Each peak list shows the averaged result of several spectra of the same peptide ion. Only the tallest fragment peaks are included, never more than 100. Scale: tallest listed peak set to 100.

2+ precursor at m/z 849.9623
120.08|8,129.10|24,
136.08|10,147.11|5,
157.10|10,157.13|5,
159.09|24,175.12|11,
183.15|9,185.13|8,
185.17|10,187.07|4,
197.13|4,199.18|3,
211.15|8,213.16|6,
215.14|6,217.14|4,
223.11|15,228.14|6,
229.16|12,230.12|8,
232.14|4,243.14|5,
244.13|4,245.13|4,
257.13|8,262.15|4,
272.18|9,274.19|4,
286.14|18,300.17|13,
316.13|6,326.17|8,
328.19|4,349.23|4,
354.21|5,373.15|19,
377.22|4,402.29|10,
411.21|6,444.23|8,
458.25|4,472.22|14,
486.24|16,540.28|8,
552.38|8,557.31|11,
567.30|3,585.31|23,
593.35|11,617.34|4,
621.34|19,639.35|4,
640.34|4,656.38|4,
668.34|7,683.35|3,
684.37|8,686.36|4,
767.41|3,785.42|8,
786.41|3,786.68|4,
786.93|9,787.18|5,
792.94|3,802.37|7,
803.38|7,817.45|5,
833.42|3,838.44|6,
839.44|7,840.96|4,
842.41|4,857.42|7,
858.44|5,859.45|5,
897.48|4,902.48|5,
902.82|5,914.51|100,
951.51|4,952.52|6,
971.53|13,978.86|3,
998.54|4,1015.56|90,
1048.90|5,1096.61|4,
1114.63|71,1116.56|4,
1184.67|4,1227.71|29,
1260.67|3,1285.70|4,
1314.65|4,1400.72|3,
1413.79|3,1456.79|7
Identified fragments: {"y8": 914.51, "y9": 1015.56, "y10": 1114.63, "y11": 1227.71, "imm. W": 159.09, "a2": 129.10, "b5": 585.31, "internal GEW": 373.15, "b3": 286.14, "internal GEWL": 486.24, "b4": 472.22, "internal WL": 300.17, "a5": 557.31, "y1": 175.12, "b2": 157.10, "internal LV-CO": 185.17, "internal WL-CO": 272.18, "a4": 444.23, "internal PSINQ": 540.28, "b7": 785.42, "b6": 684.37, "internal LV": 213.16, "internal EW": 316.13, "internal IN": 228.14, "y7": 817.45, "y8-NH3": 897.48, "y5": 617.34, "y9-NH3": 998.54, "precursor-H2O^2": 840.96, "y10-H2O": 1096.61, "internal GE": 187.07, "y2": 262.15, "a6": 656.38, "b5-H2O": 567.30, "y12": 1413.79, "b7-H2O": 767.41, "b7+i": 786.41}
Call: VGEWLVTPSINQISR
Confidence in the match: high
PTMs: none; Elemental formula: C76H123N21O23; Calculated mass: 1697.9101 Da; Bond coverage: 10 of 14; Order not fixed by the main ion series: V1-G2, S9-I10, N11-I13

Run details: The biological source of the sample is Escherichia coli. Which fragmentation method? HCD.